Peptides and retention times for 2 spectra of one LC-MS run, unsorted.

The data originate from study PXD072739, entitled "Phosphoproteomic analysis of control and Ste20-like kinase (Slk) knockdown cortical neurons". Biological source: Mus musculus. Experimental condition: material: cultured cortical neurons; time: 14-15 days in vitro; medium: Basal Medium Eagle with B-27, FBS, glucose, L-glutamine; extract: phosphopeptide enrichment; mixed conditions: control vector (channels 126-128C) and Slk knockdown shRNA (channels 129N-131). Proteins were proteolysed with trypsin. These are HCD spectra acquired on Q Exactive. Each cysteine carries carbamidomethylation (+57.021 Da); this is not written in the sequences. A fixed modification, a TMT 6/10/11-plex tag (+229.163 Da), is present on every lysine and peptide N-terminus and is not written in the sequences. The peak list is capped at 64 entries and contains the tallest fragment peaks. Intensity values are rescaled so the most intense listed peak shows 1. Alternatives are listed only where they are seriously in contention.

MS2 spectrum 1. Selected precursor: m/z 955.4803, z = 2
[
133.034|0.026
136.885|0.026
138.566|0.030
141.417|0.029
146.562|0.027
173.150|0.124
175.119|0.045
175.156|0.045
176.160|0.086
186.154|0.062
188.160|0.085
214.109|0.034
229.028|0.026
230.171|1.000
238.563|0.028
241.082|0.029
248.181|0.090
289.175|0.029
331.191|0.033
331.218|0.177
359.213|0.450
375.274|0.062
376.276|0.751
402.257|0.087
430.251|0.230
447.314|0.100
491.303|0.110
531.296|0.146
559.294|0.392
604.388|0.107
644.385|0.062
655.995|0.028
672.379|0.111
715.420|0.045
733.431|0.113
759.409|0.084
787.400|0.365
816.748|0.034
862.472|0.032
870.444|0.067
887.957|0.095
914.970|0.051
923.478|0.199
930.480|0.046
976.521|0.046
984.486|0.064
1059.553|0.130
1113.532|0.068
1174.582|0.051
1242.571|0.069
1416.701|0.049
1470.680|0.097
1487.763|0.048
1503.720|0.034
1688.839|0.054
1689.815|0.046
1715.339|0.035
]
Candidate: EAELDM(+15.99)NEELDK
Match confidence: 99%
Peak identities: 230.171 [whole tag] | 331.218 [a1] | 359.213 [b1] | 376.276 [y1] | 402.257 [a2] | 430.251 [b2] | 491.303 [y2] | 531.296 [a3] | 559.294 [b3] | 604.388 [y3] | 644.385 [a4] | 672.379 [b4] | 715.420 [y4-H2O] | 733.431 [y4] | 759.409 [a5] | 787.400 [b5] | 862.472 [y5] | 870.444 [b6-CH4SO] | 923.478 [prec-CH4SO^2] | 976.521 [y6] | 984.486 [b7-CH4SO] | 1059.553 [y7-CH4SO] | 1113.532 [b8-CH4SO] | 1174.582 [y8-CH4SO] | 1242.571 [b9-CH4SO] | 1416.701 [y10-CH4SO] | 1470.680 [b11-CH4SO]
RT (min): 84.4

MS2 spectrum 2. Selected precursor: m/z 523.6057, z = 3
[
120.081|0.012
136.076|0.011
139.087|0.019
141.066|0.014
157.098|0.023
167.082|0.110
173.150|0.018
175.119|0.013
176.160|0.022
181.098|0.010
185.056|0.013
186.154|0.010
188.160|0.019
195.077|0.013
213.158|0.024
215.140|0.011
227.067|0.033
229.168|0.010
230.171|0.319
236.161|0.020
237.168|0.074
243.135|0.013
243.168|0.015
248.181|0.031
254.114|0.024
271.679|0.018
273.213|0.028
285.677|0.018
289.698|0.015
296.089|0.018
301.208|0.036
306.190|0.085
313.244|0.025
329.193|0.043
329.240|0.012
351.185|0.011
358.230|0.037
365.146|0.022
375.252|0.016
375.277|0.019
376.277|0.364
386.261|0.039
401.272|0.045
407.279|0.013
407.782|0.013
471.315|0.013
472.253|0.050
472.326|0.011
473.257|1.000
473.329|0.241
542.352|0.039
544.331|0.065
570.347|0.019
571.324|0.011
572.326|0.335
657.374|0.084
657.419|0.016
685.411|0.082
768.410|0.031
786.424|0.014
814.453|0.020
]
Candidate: AGDVLEDS(+79.97)PK
Match confidence: 99%
Peak identities: 215.140 [internal LE-CO] | 230.171 [whole tag] | 237.168 [y2^2] | 243.135 [internal LE] | 271.679 [y3-H3PO4^2] | 273.213 [a1] | 301.208 [b1] | 329.193 [y4-H3PO4^2] | 358.230 [b2] | 376.277 [y1] | 473.257 [b3] | 473.329 [y2] | 542.352 [y3-H3PO4] | 544.331 [a4] | 572.326 [b4] | 657.374 [y4-H3PO4] | 657.419 [a5] | 685.411 [b5] | 786.424 [y5-H3PO4] | 814.453 [b6]
RT (min): 87.2